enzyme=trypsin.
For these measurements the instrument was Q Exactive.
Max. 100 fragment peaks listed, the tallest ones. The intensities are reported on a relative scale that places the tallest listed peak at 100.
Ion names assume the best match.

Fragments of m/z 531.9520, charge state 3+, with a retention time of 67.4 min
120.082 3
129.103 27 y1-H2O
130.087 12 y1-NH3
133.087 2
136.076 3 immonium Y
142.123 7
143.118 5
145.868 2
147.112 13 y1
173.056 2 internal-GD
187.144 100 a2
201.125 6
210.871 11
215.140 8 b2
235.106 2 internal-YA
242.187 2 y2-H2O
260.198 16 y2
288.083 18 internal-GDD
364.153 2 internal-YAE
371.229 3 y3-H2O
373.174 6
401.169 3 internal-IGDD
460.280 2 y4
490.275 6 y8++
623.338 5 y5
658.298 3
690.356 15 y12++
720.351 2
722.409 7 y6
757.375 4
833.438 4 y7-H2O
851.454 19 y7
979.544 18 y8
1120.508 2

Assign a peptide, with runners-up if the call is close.
1) TIGDDIKEVYAELK 99%

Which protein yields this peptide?
UPF0335 protein BruAb1_1737 (BruAb1_1737, Q57BC9), residues 33 to 46.

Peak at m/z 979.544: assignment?
The peak at m/z 979.544 belongs to y8, i.e. the last 8 residues (KEVYAELK), charge 1+.

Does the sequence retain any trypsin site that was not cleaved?
1 (after K7).

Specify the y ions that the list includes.
y1, y2, y4, y5, y6, y7, y8 and y12.